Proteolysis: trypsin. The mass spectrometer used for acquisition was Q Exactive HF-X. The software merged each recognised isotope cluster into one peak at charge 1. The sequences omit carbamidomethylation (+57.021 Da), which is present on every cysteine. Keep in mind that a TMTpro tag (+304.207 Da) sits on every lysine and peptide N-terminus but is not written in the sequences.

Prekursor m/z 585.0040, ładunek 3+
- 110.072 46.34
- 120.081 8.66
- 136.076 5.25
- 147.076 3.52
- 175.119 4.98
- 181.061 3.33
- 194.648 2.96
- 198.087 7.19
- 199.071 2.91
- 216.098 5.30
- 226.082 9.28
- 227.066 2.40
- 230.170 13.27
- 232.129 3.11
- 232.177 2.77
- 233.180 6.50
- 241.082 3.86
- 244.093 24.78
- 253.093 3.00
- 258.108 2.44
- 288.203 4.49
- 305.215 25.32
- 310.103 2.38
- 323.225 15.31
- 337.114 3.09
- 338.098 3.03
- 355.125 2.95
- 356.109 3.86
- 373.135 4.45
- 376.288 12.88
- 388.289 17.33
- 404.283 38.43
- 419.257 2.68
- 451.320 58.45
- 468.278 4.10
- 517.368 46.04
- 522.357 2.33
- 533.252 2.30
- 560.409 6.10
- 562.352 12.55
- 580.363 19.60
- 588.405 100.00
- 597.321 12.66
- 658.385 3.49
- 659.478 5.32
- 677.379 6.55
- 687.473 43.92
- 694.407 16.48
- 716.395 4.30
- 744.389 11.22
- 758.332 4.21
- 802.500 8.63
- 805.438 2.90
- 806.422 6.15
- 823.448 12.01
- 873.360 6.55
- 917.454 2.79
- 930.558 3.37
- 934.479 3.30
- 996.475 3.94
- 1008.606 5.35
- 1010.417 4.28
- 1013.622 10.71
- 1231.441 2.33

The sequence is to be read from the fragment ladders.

Converting the precursor at m/z 585.0040 (3+) to neutral mass gives 1751.990 Da.

y series, C-terminal residue first, counted from water plus a proton (19.018):
y1 451.320: +432.302 = K(+304.21)
y2 580.363: +129.043 = E
y3 694.407: +114.044 = N
y4 823.448: +129.041 = E
Intact peptide (MH+) less the final y ion: 929.55 = unidentified residues

b series, read from the N-terminus, starting from a proton (1.007):
b1 404.283: +403.276 = V with the terminal +304.21
b2 517.368: +113.085 = L/I
b3 588.405: +71.037 = A
b4 687.473: +99.068 = V
b5 802.500: +115.027 = a mass that would fit D
b6 930.558: +128.058 = Q

What the steps support is VLAV[115.027 Da]QENEK; they leave the rest open. L stands for leucine or isoleucine, which have the same mass.

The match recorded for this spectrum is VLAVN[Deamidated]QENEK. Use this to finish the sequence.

The gap of 115.027 is N[Deamidated], calculated 115.027.
Calculated mass 1751.991 Da; observed 1751.990 Da.

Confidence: 95%
Annotation: 451.320 is y1, 580.363 is y2, 694.407 is y3, 823.448 is y4, 404.283 is b1, 517.368 is b2, 588.405 is b3, 687.473 is b4, 802.500 is b5, 930.558 is b6, 562.352 is y2-H2O, 677.379 is y3-NH3, 805.438 is y4-H2O, 806.422 is y4-NH3, 934.479 is y5-NH3, 376.288 is a1, 560.409 is a3, 659.478 is a4, 216.098 is internal N[Deamidated]Q-CO, 244.093 is internal N[Deamidated]Q, 258.108 is internal QE, 355.125 is internal N[Deamidated]QE-H2O, 373.135 is internal N[Deamidated]QE, 305.215 is tag ion